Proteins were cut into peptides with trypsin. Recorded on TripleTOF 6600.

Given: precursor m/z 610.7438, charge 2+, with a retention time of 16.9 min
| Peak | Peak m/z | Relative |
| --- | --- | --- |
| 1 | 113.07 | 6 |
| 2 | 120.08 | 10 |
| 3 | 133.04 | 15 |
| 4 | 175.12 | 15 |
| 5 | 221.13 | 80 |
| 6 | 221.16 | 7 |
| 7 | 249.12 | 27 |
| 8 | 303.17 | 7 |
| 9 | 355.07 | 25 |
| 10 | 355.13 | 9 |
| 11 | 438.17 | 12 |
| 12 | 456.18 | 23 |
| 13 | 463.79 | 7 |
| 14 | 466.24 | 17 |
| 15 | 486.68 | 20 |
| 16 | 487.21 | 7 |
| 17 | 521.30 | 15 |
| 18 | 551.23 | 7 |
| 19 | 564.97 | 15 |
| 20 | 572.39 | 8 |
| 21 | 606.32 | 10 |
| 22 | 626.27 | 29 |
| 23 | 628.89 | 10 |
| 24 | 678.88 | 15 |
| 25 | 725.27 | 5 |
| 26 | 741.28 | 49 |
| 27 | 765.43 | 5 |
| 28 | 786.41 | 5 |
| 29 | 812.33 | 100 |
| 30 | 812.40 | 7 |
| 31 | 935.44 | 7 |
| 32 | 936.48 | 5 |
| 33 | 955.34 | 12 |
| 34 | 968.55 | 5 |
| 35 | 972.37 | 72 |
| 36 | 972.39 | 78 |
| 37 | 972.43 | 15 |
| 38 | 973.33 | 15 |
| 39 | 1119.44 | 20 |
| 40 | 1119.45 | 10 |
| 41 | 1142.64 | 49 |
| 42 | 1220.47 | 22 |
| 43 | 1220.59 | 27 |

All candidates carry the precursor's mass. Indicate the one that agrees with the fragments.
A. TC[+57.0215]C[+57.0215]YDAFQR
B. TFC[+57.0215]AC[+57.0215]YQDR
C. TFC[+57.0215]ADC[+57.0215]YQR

C, peptide TFC[+57.0215]ADC[+57.0215]YQR. Matched fragment ions of the b and y series: 3 for A, 7 for B and 10 for C.

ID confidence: 99%
Fragment assignments: {"120.08": "immonium F", "133.04": "immonium C(cam)", "175.12": "y1", "221.13": "a2", "249.12": "b2", "303.17": "y2", "466.24": "y3", "486.68": "y7++", "626.27": "y4", "741.28": "y5", "812.33": "y6", "955.34": "y7-NH3", "972.37": "y7", "1119.44": "y8", "1220.47": "p"}